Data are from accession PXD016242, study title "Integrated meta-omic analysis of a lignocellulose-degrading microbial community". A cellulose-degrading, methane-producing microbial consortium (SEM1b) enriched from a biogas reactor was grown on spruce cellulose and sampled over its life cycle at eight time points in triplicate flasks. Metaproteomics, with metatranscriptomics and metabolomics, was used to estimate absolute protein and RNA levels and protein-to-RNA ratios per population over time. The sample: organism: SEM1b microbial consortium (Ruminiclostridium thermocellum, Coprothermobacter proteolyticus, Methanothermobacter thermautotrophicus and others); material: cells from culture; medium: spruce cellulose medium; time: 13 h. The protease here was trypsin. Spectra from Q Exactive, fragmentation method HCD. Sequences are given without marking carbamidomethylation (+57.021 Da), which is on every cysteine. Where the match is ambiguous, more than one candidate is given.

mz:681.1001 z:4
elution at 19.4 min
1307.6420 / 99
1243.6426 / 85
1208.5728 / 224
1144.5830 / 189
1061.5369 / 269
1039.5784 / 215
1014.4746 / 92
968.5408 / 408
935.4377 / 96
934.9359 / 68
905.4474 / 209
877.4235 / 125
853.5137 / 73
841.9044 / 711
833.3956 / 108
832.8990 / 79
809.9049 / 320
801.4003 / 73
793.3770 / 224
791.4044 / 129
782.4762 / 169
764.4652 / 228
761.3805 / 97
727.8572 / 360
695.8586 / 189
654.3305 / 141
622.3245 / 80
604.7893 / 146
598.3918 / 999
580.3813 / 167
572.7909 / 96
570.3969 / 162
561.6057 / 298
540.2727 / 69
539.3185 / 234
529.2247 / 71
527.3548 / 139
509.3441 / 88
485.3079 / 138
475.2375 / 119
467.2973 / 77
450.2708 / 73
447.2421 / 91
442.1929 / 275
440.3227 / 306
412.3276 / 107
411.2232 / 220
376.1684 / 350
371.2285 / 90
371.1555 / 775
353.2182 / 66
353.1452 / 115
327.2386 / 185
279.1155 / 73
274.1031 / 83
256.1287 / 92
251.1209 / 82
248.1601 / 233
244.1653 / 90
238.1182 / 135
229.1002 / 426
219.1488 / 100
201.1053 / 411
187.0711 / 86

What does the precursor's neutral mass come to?
In daltons, 2720.371, from (m/z − 1.00728) × 4.

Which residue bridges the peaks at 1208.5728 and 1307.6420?
Taking the difference yields 99.0692, in agreement with valine (V), residue mass 99.0684.

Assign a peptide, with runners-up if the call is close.
KVVISAPSADAPMFVM(ox)GVNHDKYTK
Certainty: 99%

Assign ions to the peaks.
248.1601 [y(2)] | 411.2232 [y(3)] | 539.3185 [y(4)] | 791.4044 [y(6)] | 905.4474 [y(7)] | 1061.5369 [y(9)] | 1208.5728 [y(10)] | 604.7893 [y(10)++] | 1307.6420 [y(11)] | 654.3305 [y(11)++] | 727.8572 [y(12)++] | 793.3770 [y(13)++] | 841.9044 [y(14)++] | 561.6057 [y(14)+++] | 877.4235 [y(15)++] | 934.9359 [y(16)++] | 327.2386 [b(3)] | 440.3227 [b(4)] | 527.3548 [b(5)] | 598.3918 [b(6)] | 782.4762 [b(8)] | 853.5137 [b(9)] | 968.5408 [b(10)] | 1039.5784 [b(11)] | 572.7909 [y(10)-CH4SO++] | 1243.6426 [y(11)-CH4SO] | 622.3245 [y(11)-CH4SO++] | 695.8586 [y(12)-CH4SO++] | 761.3805 [y(13)-CH4SO++] | 809.9049 [y(14)-CH4SO++] | 832.8990 [y(14)-H2O++] | 833.3956 [y(14)-NH3++] | 509.3441 [b(5)-H2O] | 580.3813 [b(6)-H2O] | 764.4652 [b(8)-H2O] | 412.3276 [a(4)] | 570.3969 [a(6)] | 187.0711 [internal AD] | 201.1053 [internal PM-CO] | 229.1002 [internal PM] | 238.1182 [internal SAP-H2O] | 251.1209 [internal MF-CO] | 256.1287 [internal SAP] | 274.1031 [internal SAD] | 279.1155 [internal MF] | 371.1555 [internal PSAD] | 371.2285 [internal VISA] | 376.1684 [internal PMF] | 442.1929 [internal PSADA] | 475.2375 [internal PMFV] | 935.4377 [y(16)++ isotope]

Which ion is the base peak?
It is b(6) at m/z 598.3918: the first 6 residues (KVVISA), charge 1+.

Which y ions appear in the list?
y2, y3, y4, y6, y7, y9, y10, y11, y12, y13, y14, y15 and y16.

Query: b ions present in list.
b3, b4, b5, b6, b8, b9, b10 and b11.

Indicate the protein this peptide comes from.
Glyceraldehyde-3-phosphate dehydrogenase (Cthe_0137, A3DBP9, Acetivibrio thermocellus), residues 117 to 141.